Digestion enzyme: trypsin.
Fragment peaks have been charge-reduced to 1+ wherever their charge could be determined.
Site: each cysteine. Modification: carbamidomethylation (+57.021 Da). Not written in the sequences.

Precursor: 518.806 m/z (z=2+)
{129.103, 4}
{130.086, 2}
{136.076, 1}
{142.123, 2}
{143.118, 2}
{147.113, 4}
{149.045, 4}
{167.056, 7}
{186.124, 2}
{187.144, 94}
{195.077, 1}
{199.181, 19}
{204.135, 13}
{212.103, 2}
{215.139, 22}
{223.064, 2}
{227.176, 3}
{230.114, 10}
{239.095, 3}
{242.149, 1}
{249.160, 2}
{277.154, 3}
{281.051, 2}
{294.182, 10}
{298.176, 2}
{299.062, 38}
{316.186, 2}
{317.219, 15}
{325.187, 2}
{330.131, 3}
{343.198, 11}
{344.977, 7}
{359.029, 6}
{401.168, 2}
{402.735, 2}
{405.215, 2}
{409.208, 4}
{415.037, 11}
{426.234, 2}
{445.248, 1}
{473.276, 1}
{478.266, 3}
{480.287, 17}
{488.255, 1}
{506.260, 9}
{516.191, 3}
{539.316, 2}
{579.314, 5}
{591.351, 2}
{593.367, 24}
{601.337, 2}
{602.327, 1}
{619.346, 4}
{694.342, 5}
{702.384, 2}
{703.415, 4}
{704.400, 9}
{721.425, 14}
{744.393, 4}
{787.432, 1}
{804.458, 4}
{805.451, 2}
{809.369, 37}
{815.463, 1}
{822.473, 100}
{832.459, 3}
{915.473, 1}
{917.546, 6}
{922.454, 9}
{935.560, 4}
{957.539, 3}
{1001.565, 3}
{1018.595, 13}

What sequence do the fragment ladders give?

The precursor appears at m/z 518.806 with charge 2+; its neutral mass is 1035.597 Da.

From a start of water plus a proton (19.018), the y ions read from the C-terminal end:
y1 147.113: +128.095 = K
y2 204.135: +57.022 = G
y3 317.219: +113.084 = L/I
y4 480.287: +163.068 = Y
y5 593.367: +113.080 = L/I
y6 721.425: +128.058 = Q
y7 822.473: +101.048 = T
y8 935.560: +113.087 = L/I
From the final y ion to the whole peptide (MH+): 101.04 = T

b series, read from the N-terminus, starting from a proton (1.007):
b2 215.139: +214.132 = possibly L/I + T (order not shown)
b3 316.186: +101.047 = T

The peptide comes out as TLTQLYLGK, calculated mass 1035.596 Da. The masses do not tell L from I, so that choice is not read from the ladders.

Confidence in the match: 99%
Fragment assignments:
  147.113 y1
  204.135 y2
  317.219 y3
  480.287 y4
  593.367 y5
  721.425 y6
  822.473 y7
  935.560 y8
  215.139 b2
  316.186 b3
  129.103 y1-H2O
  130.086 y1-NH3
  186.124 y2-H2O
  704.400 y6-NH3
  804.458 y7-H2O
  805.451 y7-NH3
  402.735 y7-H2O++
  917.546 y8-H2O
  298.176 b3-H2O
  426.234 b4-H2O
  539.316 b5-H2O
  702.384 b6-H2O
  815.463 b7-H2O
  187.144 a2
  212.103 int(TQ-H2O)
  230.114 int(TQ)
  242.149 int(QL)
  249.160 int(LY-CO)
  277.154 int(LY)
  325.187 int(LTQ-H2O)
  343.198 int(LTQ)
  405.215 int(QLY)
  506.260 int(TQLY)
  136.076 imm. Y